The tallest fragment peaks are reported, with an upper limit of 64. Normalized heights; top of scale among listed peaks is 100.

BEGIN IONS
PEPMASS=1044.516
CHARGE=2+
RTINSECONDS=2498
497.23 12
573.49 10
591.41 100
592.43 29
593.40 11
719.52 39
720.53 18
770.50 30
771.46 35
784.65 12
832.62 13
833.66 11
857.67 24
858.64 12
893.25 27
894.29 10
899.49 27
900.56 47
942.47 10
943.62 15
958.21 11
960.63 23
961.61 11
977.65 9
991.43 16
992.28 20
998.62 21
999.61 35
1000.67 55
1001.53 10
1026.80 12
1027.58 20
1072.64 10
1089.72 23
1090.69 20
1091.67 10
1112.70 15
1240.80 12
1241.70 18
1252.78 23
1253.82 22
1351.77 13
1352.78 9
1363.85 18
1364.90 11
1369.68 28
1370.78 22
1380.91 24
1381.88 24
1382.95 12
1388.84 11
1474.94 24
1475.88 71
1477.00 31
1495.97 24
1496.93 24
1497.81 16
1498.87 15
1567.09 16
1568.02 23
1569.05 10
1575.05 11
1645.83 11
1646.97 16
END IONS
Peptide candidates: {"SSEAFADQYEQLKPSFIK": "confident"}
Modified residues: none
Monoisotopic mass: 2087.0211 Da
Protein match: Protein YukE (yukE, C0SP85)
Taxon: Bacillus subtilis
Measured neutral mass: 2087.017 Da
Termini: one end was not made by the enzyme
Order not shown by the fragments: S1-E3, F5-A6, P14-K18
Annotation:
| m/z | ion |
|---|---|
| 591.41 | y5 |
| 592.43 | y5+i |
| 719.52 | y6 |
| 720.53 | y6+i |
| 832.62 | y7 |
| 857.67 | y14²⁺ |
| 893.25 | y15²⁺ |
| 943.62 | y8-NH3 |
| 960.63 | y8 |
| 961.61 | y8+i |
| 999.61 | b9 |
| 1072.64 | y9-NH3 |
| 1089.72 | y9 |
| 1252.78 | y10 |
| 1253.82 | y10+i |
| 1363.85 | y11-NH3 |
| 1364.90 | y11-NH3+i |
| 1369.68 | b12 |
| 1370.78 | b12+i |
| 1380.91 | y11 |
| 1381.88 | y11+i |
| 1495.97 | y12 |
| 1496.93 | y12+i |

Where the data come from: Sample species: Bacillus subtilis subsp. subtilis str. 168. Sample conditions: strain: 168 trp+; material: cells (intracellular proteins); extract: Lys-C digest; method: LTQ Orbitrap Elite, CID. The data were collected using CID fragmentation. The fragment scans are low resolution (about ±0.5 m/z).